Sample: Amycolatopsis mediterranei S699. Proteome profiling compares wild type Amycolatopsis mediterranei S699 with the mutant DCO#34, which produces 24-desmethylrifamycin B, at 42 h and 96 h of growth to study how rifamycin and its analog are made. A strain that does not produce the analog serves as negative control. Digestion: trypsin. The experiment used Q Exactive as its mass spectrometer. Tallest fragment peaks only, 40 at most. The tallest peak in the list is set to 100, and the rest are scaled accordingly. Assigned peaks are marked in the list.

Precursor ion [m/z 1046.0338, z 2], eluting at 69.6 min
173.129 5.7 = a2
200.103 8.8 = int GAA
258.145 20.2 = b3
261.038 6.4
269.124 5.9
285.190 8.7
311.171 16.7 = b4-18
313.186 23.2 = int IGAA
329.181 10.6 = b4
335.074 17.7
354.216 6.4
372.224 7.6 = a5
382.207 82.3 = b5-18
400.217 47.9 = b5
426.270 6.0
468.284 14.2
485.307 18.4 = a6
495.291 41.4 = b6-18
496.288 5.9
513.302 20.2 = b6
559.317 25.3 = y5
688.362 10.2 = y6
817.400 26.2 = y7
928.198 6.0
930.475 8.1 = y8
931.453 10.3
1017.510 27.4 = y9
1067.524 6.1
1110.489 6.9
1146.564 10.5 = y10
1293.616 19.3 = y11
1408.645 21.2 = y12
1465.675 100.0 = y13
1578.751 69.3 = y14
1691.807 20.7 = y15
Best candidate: SIGAAILGDFESIEEGQQVK
Confidence: very high
Calculated monoisotopic mass: 2090.0532 Da | Share of listed intensity explained: 86% | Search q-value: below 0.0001 | Protein: ATP synthase subunit alpha (atpA, A0A9R0P570) | Protein positions: 73-92 | Neutral mass: 2090.053 Da